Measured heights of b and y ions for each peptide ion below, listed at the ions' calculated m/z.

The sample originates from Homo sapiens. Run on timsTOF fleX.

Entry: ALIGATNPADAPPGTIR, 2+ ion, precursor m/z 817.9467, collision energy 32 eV
355.234 8 b4
426.271 85 b5
527.319 36 b6
543.325 24 y5
640.378 100 y6
641.362 23 b7
711.415 34 y7
809.452 32 b9
826.442 34 y8
897.479 35 y9
924.479 29 b10
994.532 41 y10
995.516 21 b11
1092.568 5 b12
1108.575 11 y11
1209.622 26 y12
1337.681 25 y14
1347.690 10 b15
1460.774 33 b16

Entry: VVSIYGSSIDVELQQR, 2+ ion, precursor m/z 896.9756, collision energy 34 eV
286.176 42 b3
431.236 37 y3
544.320 72 y4
562.324 47 b5
619.345 29 b6
673.363 32 y5
706.377 48 b7
772.431 35 y6
793.409 58 b8
887.458 80 y7
906.493 15 b9
1000.542 34 y8
1021.520 58 b10
1087.574 27 y9
1120.589 32 b11
1174.606 60 y10
1231.628 48 y11
1249.631 7 b12
1362.715 100 b13
1394.691 17 y12

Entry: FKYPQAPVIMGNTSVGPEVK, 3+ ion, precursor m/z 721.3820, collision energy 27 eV
439.234 100 b3
472.277 75 y4
522.797 51 b9^2
529.298 54 y5
588.318 79 b10^2
673.850 64 b12^2
715.398 96 y7
735.382 11 b6
930.489 14 y9
931.504 79 b8
958.982 68 b18^2
987.511 80 y10
1175.628 34 b10
1231.635 29 y12

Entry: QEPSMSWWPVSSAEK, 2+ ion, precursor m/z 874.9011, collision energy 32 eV
258.108 37 b2
521.257 45 y5
620.325 38 y6
717.378 100 y7
846.345 32 b7
903.457 46 y8
1089.536 37 y9
1176.568 49 y10
1228.546 36 b10